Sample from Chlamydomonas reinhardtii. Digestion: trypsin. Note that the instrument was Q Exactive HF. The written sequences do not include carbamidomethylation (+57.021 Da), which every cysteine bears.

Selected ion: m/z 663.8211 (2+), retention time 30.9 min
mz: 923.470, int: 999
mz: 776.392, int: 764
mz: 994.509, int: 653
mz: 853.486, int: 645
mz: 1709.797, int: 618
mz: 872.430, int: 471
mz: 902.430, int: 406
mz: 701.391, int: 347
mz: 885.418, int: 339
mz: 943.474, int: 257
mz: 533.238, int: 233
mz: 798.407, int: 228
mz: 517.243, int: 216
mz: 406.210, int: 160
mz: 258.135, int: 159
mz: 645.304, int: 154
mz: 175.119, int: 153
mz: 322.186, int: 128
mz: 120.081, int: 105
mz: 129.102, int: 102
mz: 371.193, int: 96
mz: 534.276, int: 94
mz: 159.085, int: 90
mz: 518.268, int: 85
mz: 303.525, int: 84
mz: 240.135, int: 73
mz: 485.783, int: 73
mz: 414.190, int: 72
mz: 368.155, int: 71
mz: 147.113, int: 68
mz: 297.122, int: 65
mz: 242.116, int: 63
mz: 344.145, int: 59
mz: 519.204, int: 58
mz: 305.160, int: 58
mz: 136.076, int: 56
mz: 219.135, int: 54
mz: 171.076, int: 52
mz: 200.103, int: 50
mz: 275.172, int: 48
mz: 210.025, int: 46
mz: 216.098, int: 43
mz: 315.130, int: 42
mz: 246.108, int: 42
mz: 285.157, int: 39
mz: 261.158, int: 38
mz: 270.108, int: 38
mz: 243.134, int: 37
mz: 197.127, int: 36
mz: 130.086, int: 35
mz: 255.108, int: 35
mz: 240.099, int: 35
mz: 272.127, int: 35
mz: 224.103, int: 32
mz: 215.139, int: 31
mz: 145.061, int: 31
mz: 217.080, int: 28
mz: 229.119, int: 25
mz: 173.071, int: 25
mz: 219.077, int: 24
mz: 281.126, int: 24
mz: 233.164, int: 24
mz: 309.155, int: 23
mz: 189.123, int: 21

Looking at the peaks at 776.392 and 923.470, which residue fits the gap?
The match is phenylalanine (F): gap 147.078, residue mass 147.068.

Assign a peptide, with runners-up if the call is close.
{"SGTSAFLEQMQK": "99%"}

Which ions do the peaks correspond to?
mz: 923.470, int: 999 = y7
mz: 776.392, int: 764 = y6
mz: 994.509, int: 653 = y8
mz: 853.486, int: 645 = none
mz: 1709.797, int: 618 = none
mz: 872.430, int: 471 = none
mz: 902.430, int: 406 = none
mz: 701.391, int: 347 = none
mz: 885.418, int: 339 = none
mz: 943.474, int: 257 = none
mz: 533.238, int: 233 = b6-H2O
mz: 798.407, int: 228 = none
mz: 517.243, int: 216 = y4-NH3
mz: 406.210, int: 160 = y3
mz: 258.135, int: 159 = none
mz: 645.304, int: 154 = y5-H2O
mz: 175.119, int: 153 = none
mz: 322.186, int: 128 = none
mz: 120.081, int: 105 = immonium F
mz: 129.102, int: 102 = y1-H2O
mz: 371.193, int: 96 = int LEQ
mz: 534.276, int: 94 = y4
mz: 159.085, int: 90 = none
mz: 518.268, int: 85 = none
mz: 303.525, int: 84 = none
mz: 240.135, int: 73 = none
mz: 485.783, int: 73 = none
mz: 414.190, int: 72 = none
mz: 368.155, int: 71 = none
mz: 147.113, int: 68 = y1
mz: 297.122, int: 65 = none
mz: 242.116, int: 63 = none
mz: 344.145, int: 59 = none
mz: 519.204, int: 58 = none
mz: 305.160, int: 58 = none
mz: 136.076, int: 56 = none
mz: 219.135, int: 54 = none
mz: 171.076, int: 52 = none
mz: 200.103, int: 50 = none
mz: 275.172, int: 48 = y2
mz: 210.025, int: 46 = none
mz: 216.098, int: 43 = none
mz: 315.130, int: 42 = b4-H2O
mz: 246.108, int: 42 = b3
mz: 285.157, int: 39 = none
mz: 261.158, int: 38 = none
mz: 270.108, int: 38 = none
mz: 243.134, int: 37 = none
mz: 197.127, int: 36 = none
mz: 130.086, int: 35 = y1-NH3
mz: 255.108, int: 35 = none
mz: 240.099, int: 35 = none
mz: 272.127, int: 35 = none
mz: 224.103, int: 32 = none
mz: 215.139, int: 31 = none
mz: 145.061, int: 31 = b2
mz: 217.080, int: 28 = none
mz: 229.119, int: 25 = none
mz: 173.071, int: 25 = none
mz: 219.077, int: 24 = none
mz: 281.126, int: 24 = none
mz: 233.164, int: 24 = none
mz: 309.155, int: 23 = none
mz: 189.123, int: 21 = none

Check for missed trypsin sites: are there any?
Zero.

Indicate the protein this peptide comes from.
Heat shock protein 90B (HSP90B, A0A220IUF1), residues 167 to 178.